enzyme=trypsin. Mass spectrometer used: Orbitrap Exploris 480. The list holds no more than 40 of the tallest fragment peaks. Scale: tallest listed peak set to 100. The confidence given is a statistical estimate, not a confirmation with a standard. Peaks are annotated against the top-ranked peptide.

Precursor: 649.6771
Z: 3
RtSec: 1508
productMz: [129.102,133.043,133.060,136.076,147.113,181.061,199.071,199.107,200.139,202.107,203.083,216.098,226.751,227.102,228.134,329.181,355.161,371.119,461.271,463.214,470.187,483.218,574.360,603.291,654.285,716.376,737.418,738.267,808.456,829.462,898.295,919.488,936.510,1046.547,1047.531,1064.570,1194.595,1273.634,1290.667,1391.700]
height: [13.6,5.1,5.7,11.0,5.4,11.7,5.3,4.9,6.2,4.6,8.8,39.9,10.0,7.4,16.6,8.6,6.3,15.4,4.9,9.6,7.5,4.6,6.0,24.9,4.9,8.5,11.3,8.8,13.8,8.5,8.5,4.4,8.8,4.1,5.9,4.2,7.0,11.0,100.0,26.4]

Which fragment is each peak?
147.113 (y1 +K), 461.271 (y4 +DAK), 574.360 (y5 +L), 737.418 (y6 +Y), 808.456 (y7 +A), 936.510 (y8 +Q), 1064.570 (y9 +Q), 1290.667 (y11 +PE), 216.098 (b2 +SQ), 329.181 (b3 +L), 129.102 (y1-H2O), 919.488 (y8-NH3), 1273.634 (y11-NH3), 199.071 (b2-NH3), 199.107 (TP internal), 200.139 (AK internal), 227.102 (PE internal), 228.134 (LN internal), 355.161 (PEQ internal), 483.218 (PEQQ internal), 136.076 (immonium Y)

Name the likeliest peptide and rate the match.
  SQLNLTPEQQAYLDAKK (secure)

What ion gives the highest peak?
The ion at m/z 1290.667 is y11, corresponding to the last 11 residues (PEQQAYLDAKK), charge 1+.